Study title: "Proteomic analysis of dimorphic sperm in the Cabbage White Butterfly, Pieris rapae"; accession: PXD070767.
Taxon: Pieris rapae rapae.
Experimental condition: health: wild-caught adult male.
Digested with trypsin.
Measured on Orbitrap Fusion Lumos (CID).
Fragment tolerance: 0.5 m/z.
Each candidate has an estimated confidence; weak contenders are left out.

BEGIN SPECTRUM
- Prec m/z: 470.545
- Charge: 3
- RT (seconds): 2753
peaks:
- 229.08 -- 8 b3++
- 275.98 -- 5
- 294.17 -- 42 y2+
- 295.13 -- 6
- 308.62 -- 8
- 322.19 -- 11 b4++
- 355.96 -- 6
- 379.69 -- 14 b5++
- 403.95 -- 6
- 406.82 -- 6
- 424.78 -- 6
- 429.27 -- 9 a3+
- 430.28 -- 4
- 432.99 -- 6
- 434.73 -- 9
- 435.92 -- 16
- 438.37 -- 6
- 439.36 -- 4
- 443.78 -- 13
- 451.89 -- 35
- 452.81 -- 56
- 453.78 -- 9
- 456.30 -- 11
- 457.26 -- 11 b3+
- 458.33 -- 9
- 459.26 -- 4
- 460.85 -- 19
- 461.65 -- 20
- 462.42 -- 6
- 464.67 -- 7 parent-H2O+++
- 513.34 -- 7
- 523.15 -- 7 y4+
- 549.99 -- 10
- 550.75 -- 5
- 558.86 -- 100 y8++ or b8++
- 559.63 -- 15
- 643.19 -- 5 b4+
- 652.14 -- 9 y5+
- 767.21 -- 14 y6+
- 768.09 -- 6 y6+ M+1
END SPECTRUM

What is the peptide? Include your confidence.
RHYWDENDFK (confident)